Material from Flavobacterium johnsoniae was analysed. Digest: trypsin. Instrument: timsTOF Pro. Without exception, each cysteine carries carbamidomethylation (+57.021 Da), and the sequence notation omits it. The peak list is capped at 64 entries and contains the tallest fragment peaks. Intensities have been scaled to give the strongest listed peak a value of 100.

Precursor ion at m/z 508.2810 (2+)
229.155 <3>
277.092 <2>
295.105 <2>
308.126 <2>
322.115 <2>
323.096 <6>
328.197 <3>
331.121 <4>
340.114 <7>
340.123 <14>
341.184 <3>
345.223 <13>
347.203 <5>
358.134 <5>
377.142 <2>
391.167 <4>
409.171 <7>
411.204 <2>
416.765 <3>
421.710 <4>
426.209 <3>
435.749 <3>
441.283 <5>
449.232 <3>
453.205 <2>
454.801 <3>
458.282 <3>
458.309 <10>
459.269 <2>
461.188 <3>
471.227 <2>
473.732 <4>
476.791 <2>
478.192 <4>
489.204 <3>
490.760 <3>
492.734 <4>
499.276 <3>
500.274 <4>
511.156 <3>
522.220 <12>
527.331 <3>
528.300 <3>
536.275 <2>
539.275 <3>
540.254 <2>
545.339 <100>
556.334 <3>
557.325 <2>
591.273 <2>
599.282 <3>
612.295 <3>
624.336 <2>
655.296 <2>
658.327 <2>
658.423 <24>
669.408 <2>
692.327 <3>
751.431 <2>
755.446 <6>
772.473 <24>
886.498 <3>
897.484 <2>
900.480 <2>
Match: ENNISLGLR, probability 0.98
Molecular formula: C42H74N14O15
Error: +1.6 ppm
Intensity explained: 57%
Peaks accounted for: y5 545.339, y6 658.423, y7 772.473, b3-18 340.123, y3 345.223, y4 458.309, y7-17 755.446, b3 358.134, y4-17 441.283, y5-18 527.331, prec-18(2+) 499.276, y8 886.498, y3-17 328.197, b4-18 453.205